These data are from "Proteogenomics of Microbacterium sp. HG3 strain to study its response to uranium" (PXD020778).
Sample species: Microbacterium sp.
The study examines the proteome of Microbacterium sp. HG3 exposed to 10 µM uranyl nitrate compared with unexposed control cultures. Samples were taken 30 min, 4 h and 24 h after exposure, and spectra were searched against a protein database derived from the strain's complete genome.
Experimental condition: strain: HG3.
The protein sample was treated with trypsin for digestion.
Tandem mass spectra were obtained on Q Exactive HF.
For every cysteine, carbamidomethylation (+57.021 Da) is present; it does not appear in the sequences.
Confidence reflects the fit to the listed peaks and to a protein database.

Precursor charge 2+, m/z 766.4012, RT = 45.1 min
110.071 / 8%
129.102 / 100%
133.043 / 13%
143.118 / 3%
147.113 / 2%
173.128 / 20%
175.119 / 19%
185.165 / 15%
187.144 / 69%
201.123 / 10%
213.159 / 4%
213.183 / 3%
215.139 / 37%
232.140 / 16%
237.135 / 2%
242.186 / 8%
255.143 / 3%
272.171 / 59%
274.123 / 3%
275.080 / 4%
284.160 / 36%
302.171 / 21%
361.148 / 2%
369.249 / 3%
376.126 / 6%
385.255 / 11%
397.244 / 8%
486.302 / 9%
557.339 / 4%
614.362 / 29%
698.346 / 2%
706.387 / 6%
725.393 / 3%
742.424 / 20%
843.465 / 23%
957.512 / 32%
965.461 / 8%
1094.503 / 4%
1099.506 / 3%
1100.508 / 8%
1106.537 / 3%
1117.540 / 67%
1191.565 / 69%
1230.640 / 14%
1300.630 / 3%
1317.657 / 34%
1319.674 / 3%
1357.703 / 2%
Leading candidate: TLSICNTQGATIPR (confidence 99%)
Modifications: only the fixed ones | Calculated mass: 1530.7824 Da | Error: +3.5 ppm | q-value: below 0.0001
Peak identities:
110.071 / 8% (none)
129.102 / 100% (none)
133.043 / 13% (imm. C(cam))
143.118 / 3% (none)
147.113 / 2% (none)
173.128 / 20% (internal LS-CO)
175.119 / 19% (y1)
185.165 / 15% (none)
187.144 / 69% (a2)
201.123 / 10% (internal LS)
213.159 / 4% (none)
213.183 / 3% (none)
215.139 / 37% (b2)
232.140 / 16% (none)
237.135 / 2% (none)
242.186 / 8% (none)
255.143 / 3% (y2-NH3)
272.171 / 59% (y2)
274.123 / 3% (internal IC)
275.080 / 4% (internal CN)
284.160 / 36% (b3-H2O)
302.171 / 21% (b3)
361.148 / 2% (none)
369.249 / 3% (none)
376.126 / 6% (internal CNT)
385.255 / 11% (y3)
397.244 / 8% (b4-H2O)
486.302 / 9% (y4)
557.339 / 4% (y5)
614.362 / 29% (y6)
698.346 / 2% (none)
706.387 / 6% (none)
725.393 / 3% (y7-NH3)
742.424 / 20% (y7)
843.465 / 23% (y8)
957.512 / 32% (y9)
965.461 / 8% (none)
1094.503 / 4% (none)
1099.506 / 3% (none)
1100.508 / 8% (y10-NH3)
1106.537 / 3% (none)
1117.540 / 67% (y10)
1191.565 / 69% (none)
1230.640 / 14% (none)
1300.630 / 3% (y12-NH3)
1317.657 / 34% (y12)
1319.674 / 3% (none)
1357.703 / 2% (none)